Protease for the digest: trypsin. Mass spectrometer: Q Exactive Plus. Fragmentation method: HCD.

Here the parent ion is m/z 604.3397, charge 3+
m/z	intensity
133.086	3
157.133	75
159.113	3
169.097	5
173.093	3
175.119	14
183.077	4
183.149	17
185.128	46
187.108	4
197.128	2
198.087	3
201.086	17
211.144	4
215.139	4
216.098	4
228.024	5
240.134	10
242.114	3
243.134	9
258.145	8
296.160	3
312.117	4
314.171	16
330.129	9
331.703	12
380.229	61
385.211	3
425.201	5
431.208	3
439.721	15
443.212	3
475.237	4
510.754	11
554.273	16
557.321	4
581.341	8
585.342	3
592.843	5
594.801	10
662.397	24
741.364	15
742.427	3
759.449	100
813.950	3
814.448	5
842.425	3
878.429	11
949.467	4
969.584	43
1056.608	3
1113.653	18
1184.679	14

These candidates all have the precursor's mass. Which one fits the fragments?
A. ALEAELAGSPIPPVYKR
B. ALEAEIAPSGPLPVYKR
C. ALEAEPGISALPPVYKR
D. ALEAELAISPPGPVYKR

The answer is A.

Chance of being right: 99%
What each peak is: 175.119 is y1, 662.397 is y5, 331.703 is y5²⁺, 759.449 is y6, 380.229 is y6²⁺, 969.584 is y8, 557.321 is y10²⁺, 1184.679 is y11, 592.843 is y11²⁺, 813.950 is y15²⁺, 185.128 is b2, 314.171 is b3, 385.211 is b4, 842.425 is b9, 742.427 is y6-NH3, 296.160 is b3-H2O, 157.133 is a2, 173.093 is int EA-CO, 183.077 is int EA-H2O, 183.149 is int PI-CO, 197.128 is int PV, 198.087 is int AGS-H2O, 201.086 is int EA, 211.144 is int PI, 215.139 is int LE-CO, 216.098 is int AGS, 242.114 is int GSP, 243.134 is int LE, 312.117 is int EAE-H2O, 330.129 is int EAE, 443.212 is int LEAE, 585.342 is int PPVYK, 814.448 is y15²⁺+i